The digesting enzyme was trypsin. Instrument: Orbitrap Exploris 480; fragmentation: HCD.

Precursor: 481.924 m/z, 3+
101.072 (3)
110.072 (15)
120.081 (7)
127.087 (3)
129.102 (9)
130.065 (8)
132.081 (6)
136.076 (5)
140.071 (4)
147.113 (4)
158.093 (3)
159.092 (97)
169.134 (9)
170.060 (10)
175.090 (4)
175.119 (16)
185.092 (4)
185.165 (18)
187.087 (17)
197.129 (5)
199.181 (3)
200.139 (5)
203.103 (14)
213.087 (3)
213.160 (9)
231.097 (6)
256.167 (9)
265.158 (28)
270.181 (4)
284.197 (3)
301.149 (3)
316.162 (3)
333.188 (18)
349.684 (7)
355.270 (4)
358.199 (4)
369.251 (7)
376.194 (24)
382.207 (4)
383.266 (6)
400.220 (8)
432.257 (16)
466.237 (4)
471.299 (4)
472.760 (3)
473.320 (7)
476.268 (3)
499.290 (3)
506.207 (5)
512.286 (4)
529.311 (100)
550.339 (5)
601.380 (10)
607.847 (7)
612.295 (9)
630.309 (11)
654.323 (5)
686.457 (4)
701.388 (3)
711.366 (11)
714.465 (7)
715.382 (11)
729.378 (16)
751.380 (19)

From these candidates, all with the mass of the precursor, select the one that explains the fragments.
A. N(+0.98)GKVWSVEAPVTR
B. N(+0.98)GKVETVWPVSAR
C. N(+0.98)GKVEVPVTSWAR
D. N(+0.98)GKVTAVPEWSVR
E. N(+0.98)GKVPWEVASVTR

B, N(+0.98)GKVETVWPVSAR.

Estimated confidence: very strong, 98%
Peak identities: 529.311 = y5, 159.092 = immonium W, 265.158 = y5²⁺, 333.188 = y3, 432.257 = y4, 175.119 = y1, 729.378 = b7, 203.103 = internal ET-CO, 630.309 = b6, 711.366 = b7-H2O, 715.382 = y6, 169.134 = internal PV-CO, 612.295 = b6-H2O, 400.220 = b4, 349.684 = y6-NH3²⁺, 231.097 = internal ET, 197.129 = internal PV, 358.199 = y6²⁺, 382.207 = b4-H2O, 512.286 = y5-NH3, 316.162 = y3-NH3, 701.388 = a7, 213.087 = internal ET-H2O, 301.149 = b3, 158.093 = y1-NH3